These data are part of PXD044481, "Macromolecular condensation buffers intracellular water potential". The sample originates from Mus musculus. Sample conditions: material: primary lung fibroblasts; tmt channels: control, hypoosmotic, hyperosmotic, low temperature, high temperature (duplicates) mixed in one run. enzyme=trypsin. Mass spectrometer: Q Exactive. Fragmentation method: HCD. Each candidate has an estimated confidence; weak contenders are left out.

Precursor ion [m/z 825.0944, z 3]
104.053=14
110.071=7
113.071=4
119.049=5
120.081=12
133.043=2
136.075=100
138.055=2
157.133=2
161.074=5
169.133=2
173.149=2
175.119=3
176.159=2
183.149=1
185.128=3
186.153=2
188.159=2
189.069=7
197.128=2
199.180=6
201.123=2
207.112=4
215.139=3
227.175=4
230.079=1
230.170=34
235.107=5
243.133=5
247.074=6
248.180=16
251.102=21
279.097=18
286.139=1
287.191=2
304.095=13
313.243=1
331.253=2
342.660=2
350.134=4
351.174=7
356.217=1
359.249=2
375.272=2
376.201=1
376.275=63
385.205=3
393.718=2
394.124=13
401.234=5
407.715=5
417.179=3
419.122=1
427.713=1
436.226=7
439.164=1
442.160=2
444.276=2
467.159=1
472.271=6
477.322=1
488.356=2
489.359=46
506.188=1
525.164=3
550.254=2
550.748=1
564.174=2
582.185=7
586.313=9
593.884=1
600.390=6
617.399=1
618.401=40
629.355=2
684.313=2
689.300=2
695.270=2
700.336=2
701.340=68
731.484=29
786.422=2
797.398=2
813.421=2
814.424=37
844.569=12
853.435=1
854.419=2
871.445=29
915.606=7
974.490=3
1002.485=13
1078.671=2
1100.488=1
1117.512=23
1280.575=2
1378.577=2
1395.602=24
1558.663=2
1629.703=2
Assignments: 376.275 [y1 +K(+229.16)]; 489.359 [y2 +L]; 618.401 [y3 +E]; 731.484 [y4 +L]; 844.569 [y5 +L]; 915.606 [y6 +A]; 1078.671 [y7 +Y]; 287.191 [b1 +(+229.16)-G]; 401.234 [b2 +N]; 472.271 [b3 +A]; 586.313 [b4 +N]; 701.340 [b5 +D]; 814.424 [b6 +I]; 871.445 [b7 +G]; 1002.485 [b8 +M]; 1117.512 [b9 +D]; 1280.575 [b10 +Y]; 1395.602 [b11 +D]; 1558.663 [b12 +Y]; 1629.703 [b13 +A]; 359.249 [y1-NH3]; 600.390 [y3-H2O]; 684.313 [b5-NH3]; 797.398 [b6-NH3]; 853.435 [b7-H2O]; 854.419 [b7-NH3]; 1100.488 [b9-NH3]; 1378.577 [b11-NH3]; 444.276 [a3]; 974.490 [a8]; 157.133 [int AL-CO]; 161.074 [int GM-CO]; 185.128 [int AL]; 189.069 [int GM]; 199.180 [int LL-CO]; 207.112 [int YA-CO]; 215.139 [int LE-CO]; 227.175 [int LL]; 230.079 [int ND]; 235.107 [int YA]; 243.133 [int LE]; 247.074 [int MD]; 251.102 [int DY-CO]; 279.097 [int DY]; 286.139 [int DIG]; 304.095 [int GMD]; 350.134 [int DYA]; 356.217 [int LLE]; 394.124 [int DYD]; 417.179 [int DIGM]; 442.160 [int YDY]; 467.159 [int GMDY]; 525.164 [int MDYD]; 104.053 [immonium M]; 136.075 [immonium Y]; 230.170 [cleaved tag]
Putative peptide: (+229.16)-GNANDIGMDYDYALLELK(+229.16)
Confidence: almost certain, 99%
Not ruled out: none in contention
Mods: a TMT 6/10/11-plex tag on the N-terminus and a TMT 6/10/11-plex tag on K18
Theoretical neutral mass: 2472.2612 Da
Intensity explained: 84%
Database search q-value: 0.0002
Species: Mus musculus
Neutral mass: 2472.261 Da
Residues the ladder does not order: none